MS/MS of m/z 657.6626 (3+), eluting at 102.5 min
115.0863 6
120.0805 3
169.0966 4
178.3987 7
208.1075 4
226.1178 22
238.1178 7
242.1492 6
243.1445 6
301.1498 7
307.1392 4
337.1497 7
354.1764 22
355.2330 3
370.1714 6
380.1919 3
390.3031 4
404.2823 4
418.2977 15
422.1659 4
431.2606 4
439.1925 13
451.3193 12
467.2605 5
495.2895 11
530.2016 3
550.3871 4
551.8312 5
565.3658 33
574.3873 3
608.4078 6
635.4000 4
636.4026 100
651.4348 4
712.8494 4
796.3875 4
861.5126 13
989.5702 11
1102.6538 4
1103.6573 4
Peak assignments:
301.1498	y3 +PAN
418.2977	b1 +[TMTpro]-L
565.3658	b2 +F
636.4026	b3 +A
861.5126	b5 +PQ
989.5702	b6 +Q
1102.6538	b7 +I
370.1714	y4-H3PO4
530.2016	y5-H3PO4
390.3031	a1
608.4078	a3
169.0966	internal-AP
226.1178	internal-PQ
242.1492	internal-QI
354.1764	internal-PQQ
355.2330	internal-QIL
467.2605	internal-PQQI
120.0805	immonium F
1103.6573	b7+i
First choice: [TMTpro]-LFAPQQILQC[Carbamidomethyl]S[Phospho]PAN - 0.99
Modifications: a TMTpro tag on the N-terminus, carbamidomethylation on C10 and phosphorylation on S11; Bond coverage: 7 of 13; Observed mass: 1969.966 Da

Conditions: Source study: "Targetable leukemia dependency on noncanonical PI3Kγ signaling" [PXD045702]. Origin (species): Homo sapiens. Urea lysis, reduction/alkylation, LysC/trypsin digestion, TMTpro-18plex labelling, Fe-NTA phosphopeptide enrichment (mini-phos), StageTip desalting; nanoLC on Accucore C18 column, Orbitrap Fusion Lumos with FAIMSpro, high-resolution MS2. Recorded for this sample: extract: phosphopeptide enrichment (Fe-NTA). The proteins had been digested by trypsin. Fragment spectra were generated by HCD and measured on Orbitrap Fusion Lumos.